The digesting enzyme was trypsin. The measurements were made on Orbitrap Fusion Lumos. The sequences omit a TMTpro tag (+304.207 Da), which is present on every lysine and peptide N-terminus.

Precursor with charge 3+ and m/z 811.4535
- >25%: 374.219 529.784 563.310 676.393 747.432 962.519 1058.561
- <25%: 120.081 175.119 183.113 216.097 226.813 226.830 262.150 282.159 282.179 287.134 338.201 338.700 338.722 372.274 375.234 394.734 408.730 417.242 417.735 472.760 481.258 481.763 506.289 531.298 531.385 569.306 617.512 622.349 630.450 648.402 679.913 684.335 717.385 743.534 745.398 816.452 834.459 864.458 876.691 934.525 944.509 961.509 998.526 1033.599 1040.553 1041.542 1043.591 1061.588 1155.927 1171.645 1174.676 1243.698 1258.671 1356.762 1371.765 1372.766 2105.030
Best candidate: NSGLASQVISLPPFQVDLSR
Confidence: 80%
Could also be: NSGLASQVISIPPFQVDLSR (20%)
Neutral mass: 2431.339 Da
Fragment annotation (top candidate):
imm. F	120.081
y1	175.119
internal SQ	216.097
y2	262.150
internal ASQ	287.134
y3	375.234
y8(2+)	481.258
b2	506.289
y9(2+)	529.784
b3	563.310
internal PPFQV	569.306
a4	648.402
b4	676.393
internal PPFQVD	684.335
y6	717.385
b5	747.432
b6-H2O	816.452
b6	834.459
y7	864.458
a7	934.525
b7-H2O	944.509
y8	961.509
b7	962.519
a8	1033.599
y9-H2O	1040.553
y9-NH3	1041.542
y9	1058.561
b8	1061.588
y10	1171.645
b9	1174.676
b10-H2O	1243.698
y11	1258.671
y12	1371.765
y12+i	1372.766